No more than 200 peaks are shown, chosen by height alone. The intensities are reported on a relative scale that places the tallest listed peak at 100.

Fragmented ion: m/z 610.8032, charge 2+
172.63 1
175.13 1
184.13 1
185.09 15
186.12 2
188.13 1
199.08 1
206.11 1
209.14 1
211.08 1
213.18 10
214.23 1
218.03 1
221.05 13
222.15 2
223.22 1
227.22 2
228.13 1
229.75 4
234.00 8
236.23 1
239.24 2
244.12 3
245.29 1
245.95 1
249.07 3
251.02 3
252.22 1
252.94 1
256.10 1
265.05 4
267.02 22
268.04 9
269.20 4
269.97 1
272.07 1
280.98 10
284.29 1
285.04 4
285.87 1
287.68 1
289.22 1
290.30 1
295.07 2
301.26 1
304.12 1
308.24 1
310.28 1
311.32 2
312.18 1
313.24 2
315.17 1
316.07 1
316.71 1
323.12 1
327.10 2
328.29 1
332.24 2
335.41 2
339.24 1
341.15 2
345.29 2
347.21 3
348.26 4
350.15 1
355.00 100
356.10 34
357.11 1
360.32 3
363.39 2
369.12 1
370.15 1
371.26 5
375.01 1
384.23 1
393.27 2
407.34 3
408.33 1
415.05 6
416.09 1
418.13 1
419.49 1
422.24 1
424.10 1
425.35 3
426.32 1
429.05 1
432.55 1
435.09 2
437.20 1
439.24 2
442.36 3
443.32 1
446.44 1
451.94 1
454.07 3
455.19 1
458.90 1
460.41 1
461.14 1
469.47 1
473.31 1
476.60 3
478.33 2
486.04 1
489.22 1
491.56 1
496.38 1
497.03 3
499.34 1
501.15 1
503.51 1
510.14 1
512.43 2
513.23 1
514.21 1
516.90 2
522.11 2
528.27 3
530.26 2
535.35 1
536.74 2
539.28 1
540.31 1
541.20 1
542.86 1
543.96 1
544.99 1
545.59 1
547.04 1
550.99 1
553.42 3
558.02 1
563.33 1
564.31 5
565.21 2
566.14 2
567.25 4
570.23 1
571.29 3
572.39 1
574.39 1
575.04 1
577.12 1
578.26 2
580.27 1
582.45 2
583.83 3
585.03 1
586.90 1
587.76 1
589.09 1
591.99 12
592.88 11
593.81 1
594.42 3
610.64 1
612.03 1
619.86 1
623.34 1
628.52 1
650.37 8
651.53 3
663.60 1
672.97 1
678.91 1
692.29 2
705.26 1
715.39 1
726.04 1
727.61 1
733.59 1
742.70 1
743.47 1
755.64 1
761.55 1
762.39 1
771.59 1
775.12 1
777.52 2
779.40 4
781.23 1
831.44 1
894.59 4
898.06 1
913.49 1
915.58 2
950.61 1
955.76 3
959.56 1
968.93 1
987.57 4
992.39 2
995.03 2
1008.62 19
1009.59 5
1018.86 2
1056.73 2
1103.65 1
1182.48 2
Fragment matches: y2 +SK (234.00), y3 +L (347.21), y6 +SSE (650.37), y7 +Q(deam) (779.40), y8 +D (894.59), y9 +N (1008.62), b2 +VL (213.18), b3 +N (327.10), b4 +D (442.36), b5 +Q(deam) (571.29), b9 (987.57), b4-NH3 (425.35), b5-H2O (553.42), a2 (185.09), b4-NH3 isotope (426.32), b5 isotope (572.39), y6 isotope (651.53), y9 isotope (1009.59)
Peptide candidates:
#1 VLNDQ(deam)SSELSK | high, 98%
Formula: C50H85N13O22; Mass error: -1.1 ppm; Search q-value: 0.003; Source protein: Protein SPATA31F3 (Spata31f3, Q80YD3); Measured neutral mass: 1219.592 Da; Order not fixed by the main ion series: V1-L2, S6-E8, S10-K11

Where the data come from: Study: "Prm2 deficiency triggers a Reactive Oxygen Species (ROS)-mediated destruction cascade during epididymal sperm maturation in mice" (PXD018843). The biological source of the sample is Mus musculus. Protease used: trypsin. Acquired on LTQ Orbitrap Elite with CID. Fragments were measured at unit resolution, so match them within 0.5 m/z.